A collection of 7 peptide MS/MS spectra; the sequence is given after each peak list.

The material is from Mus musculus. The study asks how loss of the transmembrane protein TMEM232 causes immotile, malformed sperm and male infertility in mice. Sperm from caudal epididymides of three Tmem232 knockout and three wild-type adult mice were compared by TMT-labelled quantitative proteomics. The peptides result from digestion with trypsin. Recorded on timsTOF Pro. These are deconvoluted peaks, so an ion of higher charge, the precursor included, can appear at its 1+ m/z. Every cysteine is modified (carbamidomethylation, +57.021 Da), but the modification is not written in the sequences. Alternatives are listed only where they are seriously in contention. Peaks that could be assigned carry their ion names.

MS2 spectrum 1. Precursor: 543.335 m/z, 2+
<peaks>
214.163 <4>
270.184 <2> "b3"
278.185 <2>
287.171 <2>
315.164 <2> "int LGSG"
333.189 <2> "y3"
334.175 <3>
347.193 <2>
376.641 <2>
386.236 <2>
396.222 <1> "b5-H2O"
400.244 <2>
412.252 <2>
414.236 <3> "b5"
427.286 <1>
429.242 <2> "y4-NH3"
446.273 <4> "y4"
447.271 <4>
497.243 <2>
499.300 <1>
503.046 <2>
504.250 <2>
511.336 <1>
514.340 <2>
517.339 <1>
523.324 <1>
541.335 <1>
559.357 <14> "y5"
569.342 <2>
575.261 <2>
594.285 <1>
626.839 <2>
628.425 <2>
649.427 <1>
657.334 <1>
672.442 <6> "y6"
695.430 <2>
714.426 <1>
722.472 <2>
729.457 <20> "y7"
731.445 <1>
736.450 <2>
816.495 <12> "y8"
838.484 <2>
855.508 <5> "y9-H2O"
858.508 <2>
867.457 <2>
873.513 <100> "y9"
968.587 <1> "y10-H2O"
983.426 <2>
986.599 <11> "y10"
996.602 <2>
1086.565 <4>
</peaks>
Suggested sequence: VLGSGLLLASR
Probability correct: 0.99
Calculated monoisotopic mass: 1084.6604 Da
Explained intensity: 73%
Protein match: Sphingomyelin phosphodiesterase 5 (Smpd5, D6MZJ6)

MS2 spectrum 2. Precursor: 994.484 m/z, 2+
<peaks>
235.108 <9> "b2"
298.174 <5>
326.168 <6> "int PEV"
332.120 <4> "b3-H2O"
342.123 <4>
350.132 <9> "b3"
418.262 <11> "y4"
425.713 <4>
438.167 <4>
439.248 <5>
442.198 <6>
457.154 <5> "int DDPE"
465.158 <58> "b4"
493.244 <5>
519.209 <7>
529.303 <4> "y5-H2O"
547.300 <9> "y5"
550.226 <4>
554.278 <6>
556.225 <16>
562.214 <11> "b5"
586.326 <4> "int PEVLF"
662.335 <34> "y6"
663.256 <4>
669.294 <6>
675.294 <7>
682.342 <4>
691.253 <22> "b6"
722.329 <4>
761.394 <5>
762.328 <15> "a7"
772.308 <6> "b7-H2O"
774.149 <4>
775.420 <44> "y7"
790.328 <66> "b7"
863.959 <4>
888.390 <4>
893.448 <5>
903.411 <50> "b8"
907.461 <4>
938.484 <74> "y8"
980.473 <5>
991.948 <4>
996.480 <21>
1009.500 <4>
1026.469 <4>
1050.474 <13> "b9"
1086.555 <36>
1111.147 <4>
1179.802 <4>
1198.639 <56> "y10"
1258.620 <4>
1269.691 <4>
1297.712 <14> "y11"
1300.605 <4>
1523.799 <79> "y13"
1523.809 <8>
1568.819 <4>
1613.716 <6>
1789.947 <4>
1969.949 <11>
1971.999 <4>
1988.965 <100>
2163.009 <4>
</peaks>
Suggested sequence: YADDPEVLFYLDELGTK
Probability correct: 0.99
Calculated monoisotopic mass: 1986.9462 Da
Explained intensity: 63%
Protein match: Collagen alpha-6(VI) chain (Col6a6, Q8C6K9)

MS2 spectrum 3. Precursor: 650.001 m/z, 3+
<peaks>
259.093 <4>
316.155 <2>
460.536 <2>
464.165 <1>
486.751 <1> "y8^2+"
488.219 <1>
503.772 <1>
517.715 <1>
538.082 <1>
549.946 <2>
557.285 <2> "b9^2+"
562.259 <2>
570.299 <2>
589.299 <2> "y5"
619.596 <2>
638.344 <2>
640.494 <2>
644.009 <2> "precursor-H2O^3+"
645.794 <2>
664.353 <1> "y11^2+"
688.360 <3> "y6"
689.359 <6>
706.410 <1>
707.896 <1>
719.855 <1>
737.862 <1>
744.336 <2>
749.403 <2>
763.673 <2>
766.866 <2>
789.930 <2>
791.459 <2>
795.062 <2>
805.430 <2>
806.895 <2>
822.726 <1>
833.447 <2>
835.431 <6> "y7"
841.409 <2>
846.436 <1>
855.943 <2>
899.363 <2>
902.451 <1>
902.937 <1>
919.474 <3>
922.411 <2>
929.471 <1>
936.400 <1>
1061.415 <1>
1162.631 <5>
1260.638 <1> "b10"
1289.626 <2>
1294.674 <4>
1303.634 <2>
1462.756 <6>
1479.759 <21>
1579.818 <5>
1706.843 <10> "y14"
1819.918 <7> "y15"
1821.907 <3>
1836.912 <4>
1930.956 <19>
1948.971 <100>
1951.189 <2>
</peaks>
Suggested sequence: KLESYLQNHFVGLEDR
Probability correct: 0.90
Calculated monoisotopic mass: 1946.9850 Da
Explained intensity: 13%
Protein match: Terminal nucleotidyltransferase 5A (Tent5a, D3Z5S8)

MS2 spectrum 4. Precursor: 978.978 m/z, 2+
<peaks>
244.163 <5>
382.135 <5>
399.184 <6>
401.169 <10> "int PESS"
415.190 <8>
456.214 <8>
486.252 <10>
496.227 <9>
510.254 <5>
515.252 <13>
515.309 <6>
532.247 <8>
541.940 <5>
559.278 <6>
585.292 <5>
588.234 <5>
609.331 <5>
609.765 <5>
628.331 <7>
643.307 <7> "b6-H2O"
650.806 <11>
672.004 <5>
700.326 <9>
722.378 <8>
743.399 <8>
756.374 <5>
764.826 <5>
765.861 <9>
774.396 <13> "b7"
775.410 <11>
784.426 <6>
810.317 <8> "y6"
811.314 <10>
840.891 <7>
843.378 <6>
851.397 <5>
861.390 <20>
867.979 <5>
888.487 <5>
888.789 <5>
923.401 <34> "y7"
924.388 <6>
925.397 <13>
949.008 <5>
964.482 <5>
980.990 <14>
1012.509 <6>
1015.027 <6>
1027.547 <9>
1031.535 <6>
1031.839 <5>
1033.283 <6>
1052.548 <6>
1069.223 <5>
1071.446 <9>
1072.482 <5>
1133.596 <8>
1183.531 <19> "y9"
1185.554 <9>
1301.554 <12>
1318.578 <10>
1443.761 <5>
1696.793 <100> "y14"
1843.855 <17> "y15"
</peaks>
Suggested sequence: IFPESSILFLCDMQEK
Probability correct: 0.90
Calculated monoisotopic mass: 1955.9373 Da
Explained intensity: 34%
Protein match: Isochorismatase domain-containing protein 2B (Isoc2b, Q9DCC7)

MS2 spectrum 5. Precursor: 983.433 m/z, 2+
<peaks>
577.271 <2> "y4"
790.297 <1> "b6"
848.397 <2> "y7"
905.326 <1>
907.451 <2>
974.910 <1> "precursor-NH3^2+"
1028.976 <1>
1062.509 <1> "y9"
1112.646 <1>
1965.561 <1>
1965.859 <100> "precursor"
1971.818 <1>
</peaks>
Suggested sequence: TCRCPDNTLGVDCIER
Probability correct: 0.90
Calculated monoisotopic mass: 1964.8503 Da
Explained intensity: 94%
Protein match: Nidogen-1 (Nid1, P10493)

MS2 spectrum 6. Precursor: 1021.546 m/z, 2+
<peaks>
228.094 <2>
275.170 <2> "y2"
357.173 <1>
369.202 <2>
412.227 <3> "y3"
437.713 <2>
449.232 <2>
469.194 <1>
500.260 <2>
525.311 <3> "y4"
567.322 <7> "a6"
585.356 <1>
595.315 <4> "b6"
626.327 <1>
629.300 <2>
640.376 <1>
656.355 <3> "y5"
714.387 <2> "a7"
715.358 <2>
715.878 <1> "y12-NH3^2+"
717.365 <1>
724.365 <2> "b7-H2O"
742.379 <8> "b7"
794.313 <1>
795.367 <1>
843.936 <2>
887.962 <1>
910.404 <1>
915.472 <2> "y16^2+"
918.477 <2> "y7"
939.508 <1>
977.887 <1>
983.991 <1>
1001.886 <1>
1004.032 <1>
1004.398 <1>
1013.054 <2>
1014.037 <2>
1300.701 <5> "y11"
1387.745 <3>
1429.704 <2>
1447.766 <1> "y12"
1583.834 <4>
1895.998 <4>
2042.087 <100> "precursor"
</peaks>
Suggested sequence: IVGSTHFPVSVYVMLHQK
Probability correct: 0.99
Calculated monoisotopic mass: 2041.0819 Da
Explained intensity: 75%
Protein match: Zona pellucida-binding protein 1 (Zpbp, Q62522)

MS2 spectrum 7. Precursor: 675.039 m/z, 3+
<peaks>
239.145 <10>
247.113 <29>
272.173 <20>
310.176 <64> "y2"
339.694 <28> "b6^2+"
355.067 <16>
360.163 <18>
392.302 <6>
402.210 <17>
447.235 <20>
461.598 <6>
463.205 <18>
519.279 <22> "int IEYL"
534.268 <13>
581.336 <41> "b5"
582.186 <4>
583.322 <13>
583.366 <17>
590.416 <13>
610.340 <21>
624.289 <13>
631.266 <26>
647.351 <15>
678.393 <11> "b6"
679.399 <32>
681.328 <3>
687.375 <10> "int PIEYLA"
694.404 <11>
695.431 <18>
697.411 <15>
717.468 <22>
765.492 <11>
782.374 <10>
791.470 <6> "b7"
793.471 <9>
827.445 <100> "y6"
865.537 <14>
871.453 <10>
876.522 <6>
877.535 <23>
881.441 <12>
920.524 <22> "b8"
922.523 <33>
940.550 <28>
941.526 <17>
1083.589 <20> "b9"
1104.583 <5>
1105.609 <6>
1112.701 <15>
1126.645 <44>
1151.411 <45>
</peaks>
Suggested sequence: VRPLDPIEYLAFWLYK
Probability correct: 0.90
Calculated monoisotopic mass: 2022.0979 Da
Explained intensity: 32%
Protein match: DPY30 domain-containing protein 1 (Dydc1, Q9D9T0)